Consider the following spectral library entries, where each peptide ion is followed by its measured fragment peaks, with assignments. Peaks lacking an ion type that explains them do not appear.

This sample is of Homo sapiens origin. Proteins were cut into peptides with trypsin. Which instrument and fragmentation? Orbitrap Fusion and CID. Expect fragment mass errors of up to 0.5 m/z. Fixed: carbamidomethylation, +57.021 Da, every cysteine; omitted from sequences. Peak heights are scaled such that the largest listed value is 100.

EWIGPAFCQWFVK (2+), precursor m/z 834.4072
• 298.22 → 4 [b2-H2O+]
• 316.11 → 7 [b2+]
• 393.27 → 6 [y3+]
• 411.13 → 8 [b3-H2O+]
• 429.21 → 5 [b3+]
• 468.32 → 7 [b4-H2O+]
• 486.26 → 5 [b4+]
• 579.27 → 6 [y4+]
• 591.98 → 33 [y9++]
• 620.27 → 43 [y10++]
• 636.25 → 13 [b6-H2O+]
• 637.26 → 3 [b6-H2O+ iso1]
• 654.30 → 3 [b6+]
• 677.04 → 100 [y11++]
• 707.35 → 8 [y5+]
• 783.34 → 9 [b7-H2O+]
• 801.40 → 9 [b7+]
• 802.45 → 5 [b7+ iso1]
• 825.55 → 8 [prec-H2O++]
• 867.34 → 40 [y6+]
• 868.38 → 16 [y6+ iso1]
• 1014.47 → 29 [y7+]
• 1015.46 → 15 [y7+ iso1]
• 1085.52 → 5 [y8+]
• 1089.48 → 5 [b9+]
• 1182.53 → 51 [y9+]
• 1183.45 → 34 [y9+ iso1]
• 1239.56 → 78 [y10+]
• 1240.54 → 53 [y10+ iso1]
• 1257.46 → 6 [b10-H2O+]
• 1275.49 → 5 [b10+]
• 1352.66 → 16 [y11+]
• 1353.62 → 11 [y11+ iso1]
• 1404.53 → 3 [b11-H2O+]
• 1405.66 → 3 [b11-NH3+]
• 1422.55 → 4 [b11+]
• 1503.62 → 5 [b12-H2O+]
• 1521.61 → 10 [b12+]
• 1522.58 → 8 [b12+ iso1]
Posterior probability: 0.99

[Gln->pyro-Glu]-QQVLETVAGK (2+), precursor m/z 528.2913
• 204.12 → 14 [y2+]
• 240.16 → 6 [b2+]
• 275.12 → 13 [y3+]
• 311.23 → 5 [a3+]
• 339.11 → 23 [b3+]
• 374.23 → 12 [y4+]
• 424.16 → 14 [a4+]
• 452.16 → 52 [b4+]
• 453.18 → 19 [b4+ iso1]
• 475.25 → 100 [y5+]
• 476.20 → 26 [y5+ iso1]
• 519.11 → 38 [prec-H2O++]
• 581.21 → 70 [b5+]
• 582.23 → 21 [b5+ iso1]
• 586.29 → 6 [y6-H2O+]
• 604.31 → 77 [y6+]
• 605.29 → 29 [y6+ iso1]
• 682.29 → 13 [b6+]
• 683.32 → 6 [b6+ iso1]
• 699.45 → 5 [y7-H2O+]
• 717.39 → 33 [y7+]
• 718.37 → 17 [y7+ iso1]
• 763.37 → 19 [b7-H2O+]
• 781.32 → 13 [b7+]
• 782.27 → 4 [b7+ iso1]
• 816.44 → 9 [y8+]
• 852.39 → 40 [b8+]
• 853.44 → 19 [b8+ iso1]
• 909.41 → 5 [b9+]
Posterior probability: 0.99

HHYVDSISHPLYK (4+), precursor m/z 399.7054
• 247.14 → 9 [a2+ or b6+++]
• 269.26 → 13 [b4++]
• 275.14 → 10 [b2+]
• 326.87 → 24 [b5++]
• 372.69 → 13 [y6++]
• 420.14 → 11 [b3-H2O+ or y7-H2O++]
• 429.39 → 11 [y7++]
• 438.19 → 16 [b3+]
• 470.38 → 9 [b8++]
• 472.67 → 19 [y8++]
• 520.27 → 15 [y4+]
• 530.36 → 100 [y9++]
• 579.88 → 5 [y10++]
• 643.95 → 7 [b11++]
• 744.32 → 7 [y6+]
Posterior probability: 0.99